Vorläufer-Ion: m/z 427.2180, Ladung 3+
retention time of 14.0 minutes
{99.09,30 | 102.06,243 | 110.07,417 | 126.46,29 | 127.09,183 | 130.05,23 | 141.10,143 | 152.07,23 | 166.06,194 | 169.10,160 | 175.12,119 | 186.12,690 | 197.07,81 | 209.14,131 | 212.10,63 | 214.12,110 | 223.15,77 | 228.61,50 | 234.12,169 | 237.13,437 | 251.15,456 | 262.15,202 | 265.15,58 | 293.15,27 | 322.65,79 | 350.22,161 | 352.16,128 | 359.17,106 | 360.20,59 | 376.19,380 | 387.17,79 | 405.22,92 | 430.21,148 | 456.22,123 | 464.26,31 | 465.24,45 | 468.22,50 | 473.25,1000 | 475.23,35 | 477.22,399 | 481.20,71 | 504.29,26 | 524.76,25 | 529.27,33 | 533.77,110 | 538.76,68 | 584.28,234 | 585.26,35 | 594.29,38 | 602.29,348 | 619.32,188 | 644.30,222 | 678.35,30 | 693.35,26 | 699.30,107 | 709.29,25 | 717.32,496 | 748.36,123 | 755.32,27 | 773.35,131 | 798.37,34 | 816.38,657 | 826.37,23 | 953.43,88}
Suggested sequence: NVIHVDEPNSR, confident, 99%
Formula: C53H86N18O19 | Calculated mass: 1278.6317 Da | Error: +0.4 ppm | Backbone bonds with an ion: 9 of 10 | Residues whose order the peaks leave open: N1-V2
Labelled peaks:
{99.09,30 "n/a" | 102.06,243 "immonium E" | 110.07,417 "immonium H" | 126.46,29 "n/a" | 127.09,183 "n/a" | 130.05,23 "n/a" | 141.10,143 "n/a" | 152.07,23 "n/a" | 166.06,194 "n/a" | 169.10,160 "n/a" | 175.12,119 "y1" | 186.12,690 "a2" | 197.07,81 "n/a" | 209.14,131 "n/a" | 212.10,63 "PN internal" | 214.12,110 "b2" | 223.15,77 "IH-CO internal" | 228.61,50 "y4-NH3 2+" | 234.12,169 "n/a" | 237.13,437 "y4 2+" | 251.15,456 "IH internal" | 262.15,202 "y2" | 265.15,58 "n/a" | 293.15,27 "n/a" | 322.65,79 "n/a" | 350.22,161 "VIH internal" | 352.16,128 "HVD internal" | 359.17,106 "y6 2+" | 360.20,59 "n/a" | 376.19,380 "y3" | 387.17,79 "n/a" | 405.22,92 "n/a" | 430.21,148 "n/a" | 456.22,123 "y4-NH3" | 464.26,31 "b4" | 465.24,45 "IHVD internal" | 468.22,50 "y8-H2O 2+" | 473.25,1000 "y4" | 475.23,35 "n/a" | 477.22,399 "y8 2+" | 481.20,71 "HVDE internal" | 504.29,26 "n/a" | 524.76,25 "y9-H2O 2+" | 529.27,33 "n/a" | 533.77,110 "y9 2+" | 538.76,68 "n/a" | 584.28,234 "y5-H2O" | 585.26,35 "y5-NH3" | 594.29,38 "n/a" | 602.29,348 "y5" | 619.32,188 "n/a" | 644.30,222 "n/a" | 678.35,30 "b6" | 693.35,26 "n/a" | 699.30,107 "y6-H2O" | 709.29,25 "n/a" | 717.32,496 "y6" | 748.36,123 "n/a" | 755.32,27 "n/a" | 773.35,131 "n/a" | 798.37,34 "y7-H2O" | 816.38,657 "y7" | 826.37,23 "n/a" | 953.43,88 "y8"}

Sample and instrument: The sample analysed here came from Sordaria macrospora. Sample details: strain: R19027 (wild type); genotype: wild type; genome: PRJNA391581; material: mycelium; time: 7 days; medium: BMM liquid medium; method: trypsin digestion, pH 8. Peptides were produced with trypsin as the protease.